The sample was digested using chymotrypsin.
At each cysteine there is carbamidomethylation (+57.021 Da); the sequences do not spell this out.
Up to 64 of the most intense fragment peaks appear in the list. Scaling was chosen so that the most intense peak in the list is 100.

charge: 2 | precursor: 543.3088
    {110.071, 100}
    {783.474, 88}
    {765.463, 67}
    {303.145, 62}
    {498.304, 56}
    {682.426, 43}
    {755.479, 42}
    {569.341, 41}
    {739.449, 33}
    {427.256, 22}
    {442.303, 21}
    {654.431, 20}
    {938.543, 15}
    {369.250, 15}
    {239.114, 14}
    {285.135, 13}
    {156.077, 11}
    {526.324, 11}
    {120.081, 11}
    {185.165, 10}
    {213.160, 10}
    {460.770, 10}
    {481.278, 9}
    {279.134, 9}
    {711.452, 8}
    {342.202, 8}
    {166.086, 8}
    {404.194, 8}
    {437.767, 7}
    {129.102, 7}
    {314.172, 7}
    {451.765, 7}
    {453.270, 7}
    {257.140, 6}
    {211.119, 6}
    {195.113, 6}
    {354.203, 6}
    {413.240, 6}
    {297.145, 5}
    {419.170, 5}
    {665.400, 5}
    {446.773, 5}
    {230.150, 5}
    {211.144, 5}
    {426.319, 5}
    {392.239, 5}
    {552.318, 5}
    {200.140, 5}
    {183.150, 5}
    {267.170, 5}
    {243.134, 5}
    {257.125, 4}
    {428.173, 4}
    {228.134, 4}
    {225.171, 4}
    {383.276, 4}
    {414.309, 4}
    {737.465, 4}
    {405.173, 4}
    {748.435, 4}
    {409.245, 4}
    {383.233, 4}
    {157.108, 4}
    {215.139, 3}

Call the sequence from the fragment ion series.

The neutral mass calculated from the precursor m/z 543.3088 and charge 2+ is 1084.603 Da.

Take water plus a proton (19.018) as the start and read the y series from the C-terminus:
y1 166.086: +147.068 = F
y2 303.145: +137.059 = H
y3 404.194: +101.049 = T
Beyond the last y ion, up to the whole peptide (MH+): 681.42 = a stretch that the mass alone does not identify

The b ladder begins at 1.007 (a proton) and is read from the N-terminus:
b ion 383.276: +382.269 = a stretch that the mass alone does not identify
b ion 498.304: +115.028 = D
b ion 569.341: +71.037 = A
b ion 682.426: +113.085 = L/I
b ion 783.474: +101.048 = T
Last b -> MH+ - H2O (whole peptide): 284.13 = a mass that would fit F + H

The steps fix <382.269>DALTHF, where a mass stands for residues that they leave open. L = Leu or Ile.

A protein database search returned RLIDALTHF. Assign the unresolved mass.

RLI weighs 382.269, for the gap of 382.269.
Whole peptide: calculated 1084.603 Da, measured 1084.603.

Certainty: very strong
Annotation: imm. H at 110.07, b7 at 783.47, b7-H2O at 765.46, y2 at 303.15, b4 at 498.30, b6 at 682.43, a7 at 755.48, b5 at 569.34, a6 at 654.43, int. TH at 239.11, y2-H2O at 285.14, imm. F at 120.08, b8^2 at 460.77, b4-NH3 at 481.28, int. LID at 342.20, y1 at 166.09, y3 at 404.19, b8-H2O^2 at 451.77, int. TH-CO at 211.12, int. LIDA at 413.24, b6-NH3 at 665.40, b7^2 at 392.24, b5-NH3 at 552.32, b3 at 383.28, b7-H2O^2 at 383.23, int. LT at 215.14